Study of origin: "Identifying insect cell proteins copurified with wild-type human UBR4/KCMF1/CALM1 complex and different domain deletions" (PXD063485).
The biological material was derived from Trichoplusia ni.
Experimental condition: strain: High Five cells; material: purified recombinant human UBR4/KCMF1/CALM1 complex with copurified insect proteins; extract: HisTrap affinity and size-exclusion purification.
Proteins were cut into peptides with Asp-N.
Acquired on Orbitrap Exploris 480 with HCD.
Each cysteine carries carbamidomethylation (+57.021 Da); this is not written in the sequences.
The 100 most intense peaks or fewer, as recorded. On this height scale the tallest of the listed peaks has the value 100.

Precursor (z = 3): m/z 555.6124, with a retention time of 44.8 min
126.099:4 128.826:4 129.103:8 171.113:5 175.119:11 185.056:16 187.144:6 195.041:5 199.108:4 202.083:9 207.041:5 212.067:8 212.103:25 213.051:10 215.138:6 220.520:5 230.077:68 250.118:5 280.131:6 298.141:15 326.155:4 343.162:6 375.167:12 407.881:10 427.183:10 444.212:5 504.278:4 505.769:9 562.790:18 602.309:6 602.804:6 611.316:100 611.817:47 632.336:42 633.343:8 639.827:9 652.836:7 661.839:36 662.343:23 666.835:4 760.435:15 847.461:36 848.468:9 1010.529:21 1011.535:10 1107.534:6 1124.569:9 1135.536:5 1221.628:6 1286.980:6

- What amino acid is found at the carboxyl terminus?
  R, arginine.

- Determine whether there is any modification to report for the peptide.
  No, none to report.

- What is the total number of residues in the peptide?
  15 amino acid residues.

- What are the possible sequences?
  DNITPNYSKGASIER
Est. probability: 99%

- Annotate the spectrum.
  y11++ 611.316, b2 230.077, y11++ M+1 611.817, y6 632.336, y12++ 661.839, y8 847.461, internal PN 212.103, y12++ M+1 662.343, y9 1010.529, y10++ 562.790, y7 760.435, internal PNY 375.167, y1 175.119, b4-NH3 427.183, y9 M+1 1011.535, b2-NH3 213.051, a2 202.083, y8 M+1 848.468, y10 1124.569, y9++ 505.769, y6 M+1 633.343, b2-H2O 212.067, y12-H2O++ 652.836, y10-NH3 1107.534, y11 1221.628, internal IT 215.138, internal IT-CO 187.144, y11-H2O++ 602.309, b3 343.162, internal TP-CO 171.113, b4 444.212, y4 504.278, internal TP 199.108

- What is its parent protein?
  Eukaryotic translation initiation factor 4 gamma 3 isoform X1 (LOC113495640, A0A7E5VPR5), residues 1384 to 1398.

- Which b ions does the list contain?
  b2, b3 and b4.

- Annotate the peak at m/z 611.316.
  It is y11++ at m/z 611.316: the last 11 residues (PNYSKGASIER), charge 2+.

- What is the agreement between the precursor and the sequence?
  The error is -0.7 ppm, given a calculated m/z of 555.6128.